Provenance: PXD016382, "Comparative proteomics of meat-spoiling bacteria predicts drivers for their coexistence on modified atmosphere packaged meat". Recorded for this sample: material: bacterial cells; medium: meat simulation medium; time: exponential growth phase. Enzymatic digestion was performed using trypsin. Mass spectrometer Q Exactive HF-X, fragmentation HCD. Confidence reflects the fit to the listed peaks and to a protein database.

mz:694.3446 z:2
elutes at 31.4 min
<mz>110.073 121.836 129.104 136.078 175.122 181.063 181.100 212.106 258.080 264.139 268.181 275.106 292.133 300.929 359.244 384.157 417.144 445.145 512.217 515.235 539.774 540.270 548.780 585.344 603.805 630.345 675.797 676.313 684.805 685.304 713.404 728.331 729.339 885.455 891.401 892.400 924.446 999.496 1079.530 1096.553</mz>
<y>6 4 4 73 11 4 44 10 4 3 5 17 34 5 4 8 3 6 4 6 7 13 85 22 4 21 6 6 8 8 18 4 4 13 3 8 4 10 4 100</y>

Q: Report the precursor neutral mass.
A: 1386.675 Da, obtained as 2 × (m/z − 1.00728).

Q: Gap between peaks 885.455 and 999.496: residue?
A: With a residue mass of 114.043, asparagine (N) matches the gap of 114.041.

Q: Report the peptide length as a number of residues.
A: A total of 12 residues.

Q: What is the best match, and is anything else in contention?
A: YQPNGDQPEAIR
Probability correct: 99%

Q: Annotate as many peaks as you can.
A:
Imm-Y	136.08
y1	175.12
int(PN)	212.11
a2	264.14
b2-NH3	275.11
b2	292.13
y3	359.24
int(PNGD)	384.16
int(PNGDQ)	512.22
y10-H2O 2+	539.77
y10-NH3 2+	540.27
y10 2+	548.78
y5	585.34
y11-H2O 2+	603.81
y6	713.40
y8	885.46
y9	999.50
y10-NH3	1079.53
y10	1096.55